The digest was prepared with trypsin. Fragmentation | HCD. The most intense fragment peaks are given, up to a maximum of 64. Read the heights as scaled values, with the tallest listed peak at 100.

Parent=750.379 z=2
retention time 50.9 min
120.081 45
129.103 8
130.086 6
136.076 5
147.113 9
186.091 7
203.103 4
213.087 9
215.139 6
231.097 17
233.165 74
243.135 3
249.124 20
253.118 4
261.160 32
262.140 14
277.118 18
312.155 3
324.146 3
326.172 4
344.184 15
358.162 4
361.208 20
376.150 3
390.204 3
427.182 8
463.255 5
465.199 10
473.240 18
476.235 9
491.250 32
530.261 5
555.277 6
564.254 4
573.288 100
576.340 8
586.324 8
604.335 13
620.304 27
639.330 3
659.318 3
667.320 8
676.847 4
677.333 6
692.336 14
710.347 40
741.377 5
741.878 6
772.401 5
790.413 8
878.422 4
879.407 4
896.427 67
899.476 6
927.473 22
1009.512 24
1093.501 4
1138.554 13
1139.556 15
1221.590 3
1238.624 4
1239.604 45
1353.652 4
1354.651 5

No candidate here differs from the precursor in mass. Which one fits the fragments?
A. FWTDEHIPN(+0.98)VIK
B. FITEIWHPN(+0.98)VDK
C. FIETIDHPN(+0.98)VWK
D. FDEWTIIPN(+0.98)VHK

Candidate B: FITEIWHPN(+0.98)VDK.

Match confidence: 0.99
Assigned peaks: 147.113 is y_1 +K | 262.140 is y_2 +D | 361.208 is y_3 +V | 476.235 is y_4 +N(+0.98) | 573.288 is y_5 +P | 710.347 is y_6 +H | 896.427 is y_7 +W | 1009.512 is y_8 +I | 1138.554 is y_9 +E | 1239.604 is y_10 +T | 620.304 is y_10²⁺ | 676.847 is y_11²⁺ +I | 261.160 is b_2 +FI | 491.250 is b_4 +TE | 604.335 is b_5 +I | 790.413 is b_6 +W | 927.473 is b_7 +H | 1139.556 is b_9 +PN(+0.98) | 1238.624 is b_10 +V | 1353.652 is b_11 +D | 677.333 is b_11²⁺ | 129.103 is y_1-H2O | 130.086 is y_1-NH3 | 344.184 is y_3-NH3 | 555.277 is y_5-H2O | 692.336 is y_6-H2O | 878.422 is y_7-H2O | 879.407 is y_7-NH3 | 473.240 is b_4-H2O | 586.324 is b_5-H2O | 772.401 is b_6-H2O | 1221.590 is b_10-NH3 | 233.165 is a_2 | 463.255 is a_4 | 576.340 is a_5 | 899.476 is a_7 | 741.377 is precursor-H2O²⁺ | 203.103 is int(TE-CO) | 213.087 is int(PN(+0.98)) | 215.139 is int(IT) | 231.097 is int(TE) | 243.135 is int(EI) | 312.155 is int(PN(+0.98)V) | 324.146 is int(WH) | 427.182 is int(PN(+0.98)VD) | 530.261 is int(TEIW) | 120.081 is Imm-F | 741.878 is precursor-H2O²⁺ isotope | 1354.651 is b_11 isotope